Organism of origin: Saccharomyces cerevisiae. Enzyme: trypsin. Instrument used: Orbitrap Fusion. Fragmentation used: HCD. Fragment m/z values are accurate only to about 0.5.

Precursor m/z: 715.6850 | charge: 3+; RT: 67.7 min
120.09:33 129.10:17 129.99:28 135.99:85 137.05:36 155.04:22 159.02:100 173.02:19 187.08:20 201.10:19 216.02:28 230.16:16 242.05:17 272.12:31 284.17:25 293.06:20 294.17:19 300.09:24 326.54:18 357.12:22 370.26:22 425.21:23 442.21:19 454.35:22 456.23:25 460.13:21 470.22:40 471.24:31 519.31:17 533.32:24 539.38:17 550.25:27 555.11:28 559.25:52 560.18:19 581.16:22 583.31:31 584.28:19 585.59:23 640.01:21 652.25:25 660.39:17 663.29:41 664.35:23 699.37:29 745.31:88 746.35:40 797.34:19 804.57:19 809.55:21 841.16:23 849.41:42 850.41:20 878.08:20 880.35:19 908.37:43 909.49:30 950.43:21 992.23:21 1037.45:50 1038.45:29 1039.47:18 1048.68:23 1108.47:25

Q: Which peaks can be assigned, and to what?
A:
| m/z | ion |
|---|---|
| 294.17 | y2+ |
| 550.25 | y4+ |
| 663.29 | y5+ |
| 849.41 | y6+ |
| 425.21 | y6++ |
| 950.43 | y7+ |
| 173.02 | b3++ |
| 460.13 | b4+ |
| 559.25 | b5+ |
| 745.31 | b6+ |
| 908.37 | b7+ |
| 442.21 | b4-H2O+ |
| 129.10 | a1+ |
| 216.02 | a2+ |
| 880.35 | a7+ |
| 519.31 | b8++ or y8++ |
| 555.11 | y9++ or b9++ |
| 1037.45 | y8+ or b8+ |
| 1108.47 | b9+ or y9+ |
| 120.09 | immonium F |
| 135.99 | immonium Y |
| 159.02 | immonium W |
| 560.18 | b5+ 13C |
| 664.35 | y5+ 13C |
| 746.35 | b6+ 13C |
| 850.41 | y6+ 13C |
| 909.49 | b7+ 13C |

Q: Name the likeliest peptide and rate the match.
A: RSTDVWYEASTWIQQFK - very strong